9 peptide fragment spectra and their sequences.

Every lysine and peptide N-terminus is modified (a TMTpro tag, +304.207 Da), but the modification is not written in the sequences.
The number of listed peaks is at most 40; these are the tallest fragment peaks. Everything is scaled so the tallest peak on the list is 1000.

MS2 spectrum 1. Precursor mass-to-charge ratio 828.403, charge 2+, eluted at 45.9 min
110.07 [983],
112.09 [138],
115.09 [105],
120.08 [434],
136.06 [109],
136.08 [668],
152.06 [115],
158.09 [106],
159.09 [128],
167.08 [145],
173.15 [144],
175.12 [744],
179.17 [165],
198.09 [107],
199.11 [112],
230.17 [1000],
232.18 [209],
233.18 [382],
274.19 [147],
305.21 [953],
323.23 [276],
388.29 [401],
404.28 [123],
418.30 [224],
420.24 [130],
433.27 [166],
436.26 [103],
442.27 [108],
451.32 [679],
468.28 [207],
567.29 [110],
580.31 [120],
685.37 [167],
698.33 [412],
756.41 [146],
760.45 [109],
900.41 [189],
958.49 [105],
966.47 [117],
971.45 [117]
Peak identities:
* 451.32 = y1
* 685.37 = y3
* 756.41 = y4
* 958.49 = y6
* 468.28 = b1
* 698.33 = b3
* 900.41 = b5
* 971.45 = b6
* 136.08 = imm. Y
* 305.21 = intact tag
Rank 1: YDDMAACMK 0.99

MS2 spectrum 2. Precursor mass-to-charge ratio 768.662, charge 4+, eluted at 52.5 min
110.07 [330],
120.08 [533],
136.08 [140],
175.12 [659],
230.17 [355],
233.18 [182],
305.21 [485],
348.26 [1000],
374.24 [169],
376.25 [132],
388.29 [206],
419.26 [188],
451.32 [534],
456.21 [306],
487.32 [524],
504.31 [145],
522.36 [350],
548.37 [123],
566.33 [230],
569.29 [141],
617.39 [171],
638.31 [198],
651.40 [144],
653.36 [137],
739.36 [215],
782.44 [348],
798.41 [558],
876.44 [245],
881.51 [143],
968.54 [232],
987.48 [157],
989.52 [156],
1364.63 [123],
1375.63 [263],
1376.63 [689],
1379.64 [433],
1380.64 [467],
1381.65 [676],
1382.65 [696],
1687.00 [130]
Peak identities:
* 175.12 = y1
* 876.44 = y8
* 989.52 = y9
* 419.26 = b1
* 566.33 = b2
* 653.36 = b3
* 120.08 = imm. F
* 305.21 = intact tag
Rank 1: NFSDNQLQEGKNVIGLQMGTNR 0.90

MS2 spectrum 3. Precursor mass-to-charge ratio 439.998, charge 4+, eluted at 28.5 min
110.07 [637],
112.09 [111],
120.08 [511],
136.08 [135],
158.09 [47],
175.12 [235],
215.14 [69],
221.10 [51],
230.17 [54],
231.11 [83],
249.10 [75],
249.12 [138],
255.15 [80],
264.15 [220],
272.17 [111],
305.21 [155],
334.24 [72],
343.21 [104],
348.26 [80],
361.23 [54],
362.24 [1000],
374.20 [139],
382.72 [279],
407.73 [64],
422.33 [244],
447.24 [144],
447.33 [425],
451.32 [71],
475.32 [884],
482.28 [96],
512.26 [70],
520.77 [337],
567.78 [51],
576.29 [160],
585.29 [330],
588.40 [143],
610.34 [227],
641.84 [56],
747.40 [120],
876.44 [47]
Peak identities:
* 175.12 = y1
* 272.17 = y2
* 343.21 = y3
* 382.72 = y6++
* 447.24 = y7++
* 520.77 = y8++
* 585.29 = y9++
* 641.84 = y10++
* 362.24 = b1
* 475.32 = b2
* 588.40 = b3
* 158.09 = y1-NH3
* 255.15 = y2-NH3
* 482.28 = y4-NH3
* 610.34 = y5-NH3
* 747.40 = y6-NH3
* 374.20 = y6-NH3++
* 876.44 = y7-NH3
* 512.26 = y8-NH3++
* 576.29 = y9-H2O++
* 334.24 = a1
* 447.33 = a2
* 110.07 = imm. H
* 112.09 = imm. R-NH3
* 120.08 = imm. F
* 305.21 = intact tag
Rank 1: GLLEFEHQRAPR 0.99

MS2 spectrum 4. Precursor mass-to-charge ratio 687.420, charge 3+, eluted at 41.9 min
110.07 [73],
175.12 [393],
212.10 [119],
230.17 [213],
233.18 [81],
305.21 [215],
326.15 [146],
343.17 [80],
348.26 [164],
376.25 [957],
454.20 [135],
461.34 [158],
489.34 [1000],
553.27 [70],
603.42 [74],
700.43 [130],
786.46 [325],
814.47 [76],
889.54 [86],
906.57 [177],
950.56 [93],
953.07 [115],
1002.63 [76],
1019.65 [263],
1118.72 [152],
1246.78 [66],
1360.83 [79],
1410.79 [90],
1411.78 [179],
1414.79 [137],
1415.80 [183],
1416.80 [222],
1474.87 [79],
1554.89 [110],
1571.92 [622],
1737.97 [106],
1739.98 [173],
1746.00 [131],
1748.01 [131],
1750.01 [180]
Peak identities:
* 175.12 = y1
* 906.57 = y5
* 1019.65 = y6
* 1118.72 = y7
* 1246.78 = y8
* 1360.83 = y9
* 1474.87 = y10
* 1571.92 = y11
* 786.46 = y11++
* 376.25 = b1
* 489.34 = b2
* 700.43 = b4
* 814.47 = b5
* 889.54 = y5-NH3
* 1002.63 = y6-NH3
* 1554.89 = y11-NH3
* 348.26 = a1
* 461.34 = a2
* 212.10 = PN internal
* 326.15 = PNN internal
* 454.20 = PNNQ internal
* 553.27 = PNNQV internal
* 603.42 = LGK internal
* 305.21 = intact tag
Rank 1: AIPNNQVLGKIER 0.99

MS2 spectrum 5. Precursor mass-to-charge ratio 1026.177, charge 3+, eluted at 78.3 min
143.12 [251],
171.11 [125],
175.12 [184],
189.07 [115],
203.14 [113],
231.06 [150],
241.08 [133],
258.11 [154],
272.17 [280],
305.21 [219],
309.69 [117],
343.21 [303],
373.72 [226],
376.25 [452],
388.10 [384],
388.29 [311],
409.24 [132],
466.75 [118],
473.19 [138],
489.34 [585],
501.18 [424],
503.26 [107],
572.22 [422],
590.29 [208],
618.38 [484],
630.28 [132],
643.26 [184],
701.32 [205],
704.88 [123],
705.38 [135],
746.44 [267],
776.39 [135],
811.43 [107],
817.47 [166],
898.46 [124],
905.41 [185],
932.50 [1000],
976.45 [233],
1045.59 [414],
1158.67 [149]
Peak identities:
* 203.14 = y2
* 376.25 = b1
* 489.34 = b2
* 618.38 = b3
* 746.44 = b4
* 817.47 = b5
* 932.50 = b6
* 1045.59 = b7
* 1158.67 = b8
* 343.21 = RSV internal
* 305.21 = intact tag
Rank 1: AIEQADLLQEEDESPRSVLEEMGLA 0.90

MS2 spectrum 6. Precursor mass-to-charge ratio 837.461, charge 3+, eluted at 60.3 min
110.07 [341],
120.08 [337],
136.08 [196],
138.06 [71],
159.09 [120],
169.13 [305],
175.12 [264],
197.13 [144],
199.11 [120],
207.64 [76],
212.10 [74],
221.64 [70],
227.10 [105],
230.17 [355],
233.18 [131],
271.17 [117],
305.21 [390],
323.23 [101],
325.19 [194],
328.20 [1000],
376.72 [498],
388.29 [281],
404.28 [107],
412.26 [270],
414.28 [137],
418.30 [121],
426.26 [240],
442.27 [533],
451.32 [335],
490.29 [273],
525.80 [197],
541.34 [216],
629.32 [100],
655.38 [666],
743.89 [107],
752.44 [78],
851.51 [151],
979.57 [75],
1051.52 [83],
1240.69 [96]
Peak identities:
* 442.27 = b1
* 221.64 = b1++
* 541.34 = b2
* 271.17 = b2++
* 655.38 = b3
* 328.20 = b3++
* 752.44 = b4
* 376.72 = b4++
* 851.51 = b5
* 426.26 = b5++
* 979.57 = b6
* 490.29 = b6++
* 525.80 = b7++
* 414.28 = a1
* 169.13 = PV-CO internal
* 197.13 = PV internal
* 212.10 = NP internal
* 325.19 = PVQ internal
* 412.26 = VQAL internal
* 110.07 = imm. H
* 120.08 = imm. F
* 305.21 = intact tag
Rank 1: HVNPVQALSEFKAM[+15.9949]DSI 0.90

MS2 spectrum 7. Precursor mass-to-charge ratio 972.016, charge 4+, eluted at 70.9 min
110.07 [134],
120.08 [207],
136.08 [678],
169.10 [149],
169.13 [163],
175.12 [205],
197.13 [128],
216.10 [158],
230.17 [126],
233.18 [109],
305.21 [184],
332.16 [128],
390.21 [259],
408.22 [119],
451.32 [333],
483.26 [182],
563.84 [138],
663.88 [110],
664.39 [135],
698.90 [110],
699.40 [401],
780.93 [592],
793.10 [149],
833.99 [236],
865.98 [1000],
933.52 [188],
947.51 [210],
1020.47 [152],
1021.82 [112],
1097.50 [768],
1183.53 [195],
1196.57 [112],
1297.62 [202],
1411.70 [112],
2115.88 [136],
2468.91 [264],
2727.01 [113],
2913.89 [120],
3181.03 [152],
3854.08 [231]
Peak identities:
* 175.12 = y1
* 390.21 = y3
* 1097.50 = y9
* 1196.57 = y10
* 1297.62 = y11
* 563.84 = b4++
* 663.88 = b6++
* 699.40 = b7++
* 780.93 = b8++
* 865.98 = b10++
* 947.51 = b11++
* 169.10 = PA internal
* 169.13 = PV-CO internal
* 197.13 = PV internal
* 216.10 = TN internal
* 332.16 = PAY internal
* 483.26 = PVTNA internal
* 120.08 = imm. F
* 136.08 = imm. Y
* 305.21 = intact tag
* 664.39 = b6++ isotope
Rank 1: M[+15.9949]KEIAEAYLGYPVTNAVITVPAYFNDSQR 0.90

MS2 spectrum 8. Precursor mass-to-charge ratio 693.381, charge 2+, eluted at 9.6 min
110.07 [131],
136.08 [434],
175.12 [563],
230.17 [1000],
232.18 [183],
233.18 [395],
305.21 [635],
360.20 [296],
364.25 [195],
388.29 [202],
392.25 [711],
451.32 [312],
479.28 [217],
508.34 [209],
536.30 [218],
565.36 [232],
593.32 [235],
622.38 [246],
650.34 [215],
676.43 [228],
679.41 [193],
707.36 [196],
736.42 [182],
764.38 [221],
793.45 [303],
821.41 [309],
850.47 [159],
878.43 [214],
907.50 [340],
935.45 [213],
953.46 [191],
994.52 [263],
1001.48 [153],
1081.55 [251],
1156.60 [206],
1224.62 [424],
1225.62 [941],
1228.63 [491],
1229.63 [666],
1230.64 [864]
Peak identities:
* 451.32 = y1
* 508.34 = y2
* 565.36 = y3
* 622.38 = y4
* 679.41 = y5
* 736.42 = y6
* 793.45 = y7
* 850.47 = y8
* 907.50 = y9
* 994.52 = y10
* 392.25 = b1
* 479.28 = b2
* 536.30 = b3
* 593.32 = b4
* 650.34 = b5
* 707.36 = b6
* 764.38 = b7
* 821.41 = b8
* 878.43 = b9
* 935.45 = b10
* 364.25 = a1
* 305.21 = intact tag
Rank 1: SSGGGGGGGGK 0.99

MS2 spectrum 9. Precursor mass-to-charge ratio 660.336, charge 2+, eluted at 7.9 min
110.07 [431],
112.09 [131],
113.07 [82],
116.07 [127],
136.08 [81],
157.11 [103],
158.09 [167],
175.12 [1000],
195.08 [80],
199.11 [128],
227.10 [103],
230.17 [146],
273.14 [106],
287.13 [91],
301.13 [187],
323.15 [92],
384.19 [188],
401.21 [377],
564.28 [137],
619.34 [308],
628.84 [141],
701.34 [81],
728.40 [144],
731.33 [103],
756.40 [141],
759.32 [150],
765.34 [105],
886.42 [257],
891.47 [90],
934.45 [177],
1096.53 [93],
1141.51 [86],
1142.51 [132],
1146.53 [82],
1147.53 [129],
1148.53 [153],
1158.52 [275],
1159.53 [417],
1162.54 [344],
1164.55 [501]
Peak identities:
* 175.12 = y1
* 401.21 = y3
* 564.28 = y4
* 701.34 = y5
* 886.42 = y7
* 619.34 = b3
* 756.40 = b4
* 157.11 = y1-H2O
* 158.09 = y1-NH3
* 287.13 = y2-NH3
* 384.19 = y3-NH3
* 728.40 = a4
* 199.11 = PE-CO internal
* 227.10 = PE internal
* 273.14 = HY-CO internal
* 301.13 = HY internal
* 323.15 = GQH internal
* 110.07 = imm. H
* 112.09 = imm. R-NH3
* 136.08 = imm. Y
Rank 1: EGQHYPER 0.99

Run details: Source organism: Homo sapiens. Conditions of this sample: strain: LNCaP; material: nuclear lysate. Digestion of the proteins employed trypsin. For these measurements the instrument was Orbitrap Exploris 480 and fragmentation was done by HCD.